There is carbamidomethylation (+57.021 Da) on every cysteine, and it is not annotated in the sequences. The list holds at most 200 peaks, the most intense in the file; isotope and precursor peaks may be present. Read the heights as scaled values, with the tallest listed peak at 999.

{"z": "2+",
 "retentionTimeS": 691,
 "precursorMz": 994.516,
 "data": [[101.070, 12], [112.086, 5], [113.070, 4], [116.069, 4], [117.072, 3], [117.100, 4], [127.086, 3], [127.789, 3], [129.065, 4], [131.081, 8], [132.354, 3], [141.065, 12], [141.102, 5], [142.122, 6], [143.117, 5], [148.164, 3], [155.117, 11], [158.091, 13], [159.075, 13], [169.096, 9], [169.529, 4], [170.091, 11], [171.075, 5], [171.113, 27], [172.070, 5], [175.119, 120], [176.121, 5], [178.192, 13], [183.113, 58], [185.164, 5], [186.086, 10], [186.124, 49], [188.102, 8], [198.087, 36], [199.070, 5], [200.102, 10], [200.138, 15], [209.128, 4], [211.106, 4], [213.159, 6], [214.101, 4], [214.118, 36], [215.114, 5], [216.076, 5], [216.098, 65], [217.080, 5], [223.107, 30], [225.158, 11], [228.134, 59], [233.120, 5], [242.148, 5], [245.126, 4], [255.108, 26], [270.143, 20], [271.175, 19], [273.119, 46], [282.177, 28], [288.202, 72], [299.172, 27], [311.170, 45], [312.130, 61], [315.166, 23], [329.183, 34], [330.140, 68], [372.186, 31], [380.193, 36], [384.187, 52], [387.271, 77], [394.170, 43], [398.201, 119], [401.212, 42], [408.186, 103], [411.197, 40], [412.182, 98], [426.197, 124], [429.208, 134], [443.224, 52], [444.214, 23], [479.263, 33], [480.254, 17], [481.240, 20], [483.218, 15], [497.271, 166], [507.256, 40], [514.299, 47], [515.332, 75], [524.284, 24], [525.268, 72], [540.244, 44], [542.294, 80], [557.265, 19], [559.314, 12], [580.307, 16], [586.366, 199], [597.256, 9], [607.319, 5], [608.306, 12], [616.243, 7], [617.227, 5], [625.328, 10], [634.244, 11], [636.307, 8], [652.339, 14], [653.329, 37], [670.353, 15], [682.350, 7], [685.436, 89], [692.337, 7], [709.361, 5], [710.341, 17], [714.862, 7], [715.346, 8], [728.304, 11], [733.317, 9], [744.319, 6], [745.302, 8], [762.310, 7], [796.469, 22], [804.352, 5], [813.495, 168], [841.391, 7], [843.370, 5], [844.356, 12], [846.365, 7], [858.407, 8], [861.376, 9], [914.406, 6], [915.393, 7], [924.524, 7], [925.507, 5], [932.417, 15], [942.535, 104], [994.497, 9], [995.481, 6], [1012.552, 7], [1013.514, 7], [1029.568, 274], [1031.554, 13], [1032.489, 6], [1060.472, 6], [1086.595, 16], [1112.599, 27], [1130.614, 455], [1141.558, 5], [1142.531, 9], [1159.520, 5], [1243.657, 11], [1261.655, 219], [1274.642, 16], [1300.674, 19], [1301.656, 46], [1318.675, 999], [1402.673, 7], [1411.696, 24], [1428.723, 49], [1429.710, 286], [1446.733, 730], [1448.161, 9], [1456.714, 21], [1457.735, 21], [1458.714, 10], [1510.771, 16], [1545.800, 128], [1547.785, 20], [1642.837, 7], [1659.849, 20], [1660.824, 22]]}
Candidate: IGGTNVQGMTSEQVAQVLR
Assignment confidence: 0.99
Elemental formula: C82H142N26O29S
Matched intensity: 74%
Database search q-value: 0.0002
Ion assignments:
ion	m/z
immonium Q	101.070
immonium R-NH3	112.086
int GT-CO	131.081
int GT-H2O	141.065
a2	143.117
y1-NH3	158.091
int GT	159.075
b2	171.113
y1	175.119
y1 M+1	176.121
int VL-CO	185.164
int QG	186.086
int NV-CO	186.124
int TN-CO	188.102
int TN-H2O	198.087
int SE-H2O	199.070
int AQ	200.102
a3	200.138
int VL	213.159
int NV	214.118
int TN	216.098
int SE	217.080
b3	228.134
int GTN-H2O	255.108
y2-NH3	271.175
int GTN	273.119
y2	288.202
int QVA	299.172
b4-H2O	311.170
int TNV	315.166
b4	329.183
int GGTN	330.140
int GTNV	372.186
y3	387.271
b5-NH3	426.197
b5	443.224
a6	514.299
y4	515.332
b6-H2O	524.284
b6-NH3	525.268
b6	542.294
y5	586.366
b7-H2O	652.339
b7-NH3	653.329
b7	670.353
y6	685.436
b8-H2O	709.361
b8-NH3	710.341
y13-H2O^2	714.862
y7-NH3	796.469
y7	813.495
b9-NH3	841.391
b9	858.407
y8-H2O	924.524
y8-NH3	925.507
y8	942.535
y9	1029.568
y10-H2O	1112.599
y10	1130.614
y11	1261.655
y12-H2O	1300.674
y12-NH3	1301.656
y12	1318.675
b14	1402.673
y13-H2O	1428.723
y13-NH3	1429.710
y13	1446.733
y14	1545.800
y15	1659.849

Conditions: enzyme=trypsin. Spectrometer: Orbitrap Fusion Lumos.